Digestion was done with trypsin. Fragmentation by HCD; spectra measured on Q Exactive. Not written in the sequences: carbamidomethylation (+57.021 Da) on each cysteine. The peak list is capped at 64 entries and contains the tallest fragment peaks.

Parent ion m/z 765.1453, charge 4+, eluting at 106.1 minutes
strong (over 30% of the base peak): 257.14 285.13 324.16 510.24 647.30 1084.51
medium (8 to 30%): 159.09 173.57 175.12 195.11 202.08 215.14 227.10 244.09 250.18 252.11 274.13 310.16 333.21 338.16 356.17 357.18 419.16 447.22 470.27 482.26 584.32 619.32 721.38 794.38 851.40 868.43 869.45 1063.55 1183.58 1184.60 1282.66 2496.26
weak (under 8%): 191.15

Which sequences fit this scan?
HFAGPHFVAVNNKNEIVVTDFHNHSVK
Conf.: secure

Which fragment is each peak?
244.09 (int(NE)), 252.11 (int(HN)), 257.14 (a2), 285.13 (b2), 324.16 (b6++), 333.21 (y3), 338.16 (b3-H2O), 356.17 (b3), 357.18 (int(NEI)), 447.22 (b8++), 470.27 (y4), 510.24 (b5), 584.32 (y5), 647.30 (b6), 721.38 (y6), 794.38 (b7), 851.40 (y7-NH3), 868.43 (y7), 1063.55 (b10), 1084.51 (y9), 1183.58 (y10), 1282.66 (y11)

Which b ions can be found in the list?
b2, b3, b5, b6, b7, b8 and b10.